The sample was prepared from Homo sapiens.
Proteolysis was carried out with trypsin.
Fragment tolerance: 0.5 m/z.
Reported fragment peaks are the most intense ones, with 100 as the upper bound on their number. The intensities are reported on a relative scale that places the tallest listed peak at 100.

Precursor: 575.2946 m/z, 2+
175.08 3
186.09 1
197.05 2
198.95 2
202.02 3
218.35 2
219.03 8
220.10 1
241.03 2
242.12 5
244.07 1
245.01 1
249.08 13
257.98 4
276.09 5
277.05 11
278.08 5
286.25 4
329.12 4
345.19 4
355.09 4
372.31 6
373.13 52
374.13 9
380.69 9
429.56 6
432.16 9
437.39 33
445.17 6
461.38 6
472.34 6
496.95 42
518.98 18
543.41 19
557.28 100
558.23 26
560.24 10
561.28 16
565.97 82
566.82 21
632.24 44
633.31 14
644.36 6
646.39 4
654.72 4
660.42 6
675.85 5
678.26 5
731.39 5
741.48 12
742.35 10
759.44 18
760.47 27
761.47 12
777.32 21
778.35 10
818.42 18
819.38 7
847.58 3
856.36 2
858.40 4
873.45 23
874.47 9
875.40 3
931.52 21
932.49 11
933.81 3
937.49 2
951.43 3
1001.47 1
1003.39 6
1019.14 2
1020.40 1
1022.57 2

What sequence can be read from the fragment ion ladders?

Precursor: m/z 575.2946; charge: 2+; neutral mass: 1148.575 Da.

Starting from water plus a proton (19.018), the y series reads from the C-terminus:
y2 276.09: +257.07 = a gap consistent with A + W, or C(+57.02) + P, or E + K/Q, or R + T
y3 373.13: +97.04 = P
y4 472.34: +99.21 = V
y5 543.41: +71.07 = A
y6 644.36: +100.95 = T
y7 731.39: +87.03 = S
y8 818.42: +87.03 = S
y9 931.52: +113.10 = L/I
Remaining mass between the last y ion and MH+: 218.06 = a gap consistent with A + F, or A + M(+15.99), or M + S

b series, read from the N-terminus, starting from a proton (1.007):
b2 219.03: +218.02 = a gap consistent with A + F, or A + M(+15.99), or M + S
b 678.26: +459.23 = a stretch that the mass alone does not identify
b 777.32: +99.06 = V
b 1003.39: +226.07 = a gap consistent with E + P, or L/I + L/I
Subtract the last b ion from the whole peptide (MH+, less water): 128.18 = K/Q

Across the two ladders, b 1003.39 to the complement of y 276.09: 128.89 = E

Together the steps give (218.02 Da)LSSTAVPE(K/Q), with each open stretch written as its mass. Mass does not tell L from I, so L stands for either.

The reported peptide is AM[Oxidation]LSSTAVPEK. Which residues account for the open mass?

The gap of 218.02 is AM[Oxidation], calculated 218.073.
Total: 1148.575 Da calculated, 1148.575 Da from the precursor.

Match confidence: 99%
Matched peaks: 219.03 = b2, 276.09 = y2, 373.13 = y3, 374.13 = y3 isotope, 472.34 = y4, 543.41 = y5, 565.97 = parent-H2O++, 644.36 = y6, 660.42 = b7-H2O, 678.26 = b7, 731.39 = y7, 759.44 = b8-H2O, 777.32 = b8, 778.35 = b8 isotope, 818.42 = y8, 819.38 = y8 isotope, 856.36 = b9-H2O, 931.52 = y9, 932.49 = y9 isotope, 1003.39 = b10